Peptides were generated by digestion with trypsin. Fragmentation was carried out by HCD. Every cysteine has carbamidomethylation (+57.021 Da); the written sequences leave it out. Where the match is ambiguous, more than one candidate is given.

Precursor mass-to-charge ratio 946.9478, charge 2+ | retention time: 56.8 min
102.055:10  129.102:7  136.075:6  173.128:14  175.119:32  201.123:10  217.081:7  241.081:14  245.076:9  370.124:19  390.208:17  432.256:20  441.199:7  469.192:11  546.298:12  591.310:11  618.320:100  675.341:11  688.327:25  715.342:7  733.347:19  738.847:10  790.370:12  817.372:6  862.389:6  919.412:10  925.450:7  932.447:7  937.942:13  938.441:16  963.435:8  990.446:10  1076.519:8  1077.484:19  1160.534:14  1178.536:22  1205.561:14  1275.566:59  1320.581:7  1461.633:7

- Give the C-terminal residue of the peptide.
  R, that is, arginine.

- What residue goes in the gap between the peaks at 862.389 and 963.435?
  Observed difference: 101.046. Matching residue: threonine (T). Residue mass: 101.048.

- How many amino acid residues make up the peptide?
  17 amino acid residues.

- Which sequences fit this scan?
  SLSERDELTEDGEGSIR [almost certain, 99%]

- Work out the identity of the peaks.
  175.119 → y1
432.256 → y4
618.320 → y6
733.347 → y7
862.389 → y8
963.435 → y9
1076.519 → y10
1205.561 → y11
1320.581 → y12
738.847 → y13(2+)
201.123 → b2
688.327 → b6
817.372 → b7
1160.534 → b10
1275.566 → b11
1461.633 → b13
715.342 → y7-H2O
173.128 → a2
937.942 → precursor-H2O(2+)
217.081 → internal SE
245.076 → internal DE
102.055 → immonium E
938.441 → precursor-H2O(2+) M+1

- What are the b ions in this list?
  b2, b6, b7, b10, b11 and b13.

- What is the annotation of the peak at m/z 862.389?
  At m/z 862.389 the ion is y8, which denotes the last 8 residues (EDGEGSIR), charge 1+.

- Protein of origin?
  SH3 and cysteine-rich domain-containing protein 2 (STAC2, Q6ZMT1), residues 232 to 248.

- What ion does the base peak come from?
  The ion at m/z 618.320 is y6, corresponding to the last 6 residues (GEGSIR), charge 1+.